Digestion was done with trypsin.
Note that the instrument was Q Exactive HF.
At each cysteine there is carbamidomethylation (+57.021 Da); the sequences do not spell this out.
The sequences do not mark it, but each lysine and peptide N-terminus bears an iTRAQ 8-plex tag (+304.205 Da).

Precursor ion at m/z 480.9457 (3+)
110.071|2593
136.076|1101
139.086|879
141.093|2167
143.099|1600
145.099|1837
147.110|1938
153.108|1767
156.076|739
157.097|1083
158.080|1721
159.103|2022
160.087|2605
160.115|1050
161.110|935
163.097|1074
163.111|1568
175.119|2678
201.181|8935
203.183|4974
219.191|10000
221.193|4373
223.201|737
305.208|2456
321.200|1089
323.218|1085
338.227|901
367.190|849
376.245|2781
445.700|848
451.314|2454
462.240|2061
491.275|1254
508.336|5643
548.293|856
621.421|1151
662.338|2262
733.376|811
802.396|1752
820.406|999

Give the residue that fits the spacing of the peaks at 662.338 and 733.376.
The spacing comes out at 71.038. That corresponds to alanine (A), residue mass 71.037.

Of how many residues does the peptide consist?
A total of 9 residues.

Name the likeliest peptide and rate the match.
* AN[+0.9840]GNASLGK (0.99)

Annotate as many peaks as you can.
mz,ion
305.208,intact tag
376.245,b1
451.314,y1
491.275,b2
508.336,y2
548.293,b3
621.421,y3
662.338,b4
733.376,b5
802.396,b6-H2O
820.406,b6